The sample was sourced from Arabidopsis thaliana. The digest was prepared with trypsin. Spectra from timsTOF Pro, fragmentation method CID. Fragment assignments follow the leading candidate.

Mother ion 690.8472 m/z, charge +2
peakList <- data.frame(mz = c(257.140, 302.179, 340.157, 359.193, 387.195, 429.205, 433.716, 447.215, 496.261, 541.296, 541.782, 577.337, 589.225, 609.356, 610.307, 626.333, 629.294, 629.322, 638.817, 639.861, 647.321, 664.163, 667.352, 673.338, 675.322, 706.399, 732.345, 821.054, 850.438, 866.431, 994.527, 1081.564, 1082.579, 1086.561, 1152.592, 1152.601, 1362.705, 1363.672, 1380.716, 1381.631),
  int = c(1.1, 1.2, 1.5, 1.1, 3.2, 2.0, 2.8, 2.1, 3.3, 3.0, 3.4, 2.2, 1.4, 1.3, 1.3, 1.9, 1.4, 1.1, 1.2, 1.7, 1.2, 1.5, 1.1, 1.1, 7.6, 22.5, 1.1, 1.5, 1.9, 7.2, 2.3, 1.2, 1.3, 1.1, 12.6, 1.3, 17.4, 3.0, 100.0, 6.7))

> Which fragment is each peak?
496.261 [y4]; 609.356 [y5]; 706.399 [y6]; 866.431 [y7]; 433.716 [y7++]; 994.527 [y8]; 1081.564 [y9]; 1152.592 [y10]; 626.333 [y11++]; 387.195 [b4]; 675.322 [b6]; 1380.716 [precursor]

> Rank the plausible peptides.
EVASKC[+57.0215]PLSSFR (99%)

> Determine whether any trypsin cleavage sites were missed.
The count is 1, after K5.

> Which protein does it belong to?
Alpha-dioxygenase 1 (DOX1, Q9SGH6), residues 182 to 193 (shared; other genes: 3).